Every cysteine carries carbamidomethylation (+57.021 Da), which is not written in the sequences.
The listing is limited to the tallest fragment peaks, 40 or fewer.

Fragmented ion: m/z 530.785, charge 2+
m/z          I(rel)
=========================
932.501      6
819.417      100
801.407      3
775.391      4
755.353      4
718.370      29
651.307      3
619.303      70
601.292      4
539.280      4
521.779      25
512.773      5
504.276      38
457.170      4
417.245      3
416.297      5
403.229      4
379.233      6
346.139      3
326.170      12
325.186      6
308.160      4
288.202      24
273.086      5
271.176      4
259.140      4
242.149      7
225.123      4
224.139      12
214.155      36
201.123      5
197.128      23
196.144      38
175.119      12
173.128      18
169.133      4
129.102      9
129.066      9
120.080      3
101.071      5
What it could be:
1) QITVDSEIR (firm, 99%)
Chemical formula: C44H77N13O17; Intensity explained: 77%; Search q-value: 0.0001; Taxon: Homo sapiens; Observed mass: 1059.555 Da
Fragment ions: y7 = 819.417, y5 = 619.303, y4 = 504.276, a2 = 214.155, y6 = 718.370, parent-H2O(2+) = 521.779, y2 = 288.202, int TV-CO = 173.128, b2-H2O = 224.139, b3-NH3 = 326.170, y1 = 175.119, b2 = 242.149, y8 = 932.501, b3-H2O = 325.186, int TV = 201.123, a1 = 101.071, b2-NH3 = 225.123, b5-H2O = 539.280, y5-H2O = 601.292, b7-H2O = 755.353, y2-NH3 = 271.176, y7-H2O = 801.407, y3 = 417.245

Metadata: Derived from Homo sapiens. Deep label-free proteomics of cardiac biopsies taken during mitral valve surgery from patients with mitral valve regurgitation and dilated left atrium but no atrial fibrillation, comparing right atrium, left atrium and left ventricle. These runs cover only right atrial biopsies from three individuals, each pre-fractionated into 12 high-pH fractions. The sample: material: right atrium biopsy; clinical group: mitral valve regurgitation; fraction: 3. The sample was digested using trypsin. The measurements used Q Exactive as the mass spectrometer and HCD for fragmentation.